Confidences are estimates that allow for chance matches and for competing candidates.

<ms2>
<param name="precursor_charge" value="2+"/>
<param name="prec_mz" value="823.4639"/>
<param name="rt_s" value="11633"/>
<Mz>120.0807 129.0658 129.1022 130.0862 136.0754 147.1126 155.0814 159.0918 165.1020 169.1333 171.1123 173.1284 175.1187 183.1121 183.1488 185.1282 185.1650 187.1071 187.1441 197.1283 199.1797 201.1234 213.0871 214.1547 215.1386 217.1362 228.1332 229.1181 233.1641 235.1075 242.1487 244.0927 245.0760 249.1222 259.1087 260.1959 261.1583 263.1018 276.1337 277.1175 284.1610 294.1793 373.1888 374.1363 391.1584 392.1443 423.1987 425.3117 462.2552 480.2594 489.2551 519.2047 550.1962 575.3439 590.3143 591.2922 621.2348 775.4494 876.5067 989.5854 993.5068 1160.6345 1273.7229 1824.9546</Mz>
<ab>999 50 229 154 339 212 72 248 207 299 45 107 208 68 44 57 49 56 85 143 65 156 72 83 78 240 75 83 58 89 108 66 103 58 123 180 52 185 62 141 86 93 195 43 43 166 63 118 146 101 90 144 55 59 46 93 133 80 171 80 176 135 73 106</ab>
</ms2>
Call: LMQLGNITSLLSDLK, probability 99%
Elemental formula: C72H128N18O23S
Mass error: +0.7 ppm
Intensity explained: 24%
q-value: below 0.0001
Residues whose order the peaks leave open: L1-Q3, G5-N6, S9-L10, S12-D13
Peak annotations:
129.1022 y1-H2O
130.0862 y1-NH3
147.1126 y1
217.1362 a2
260.1959 y2
373.1888 b3
462.2552 y4
575.3439 y5
775.4494 y7
876.5067 y8
989.5854 y9
1160.6345 y11
1273.7229 y12

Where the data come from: The biological source of the sample is Schistosoma mansoni. The sample: material: male posterior third (back end); time: adult, 45 days after mouse infection; sex: male. Protease used: trypsin.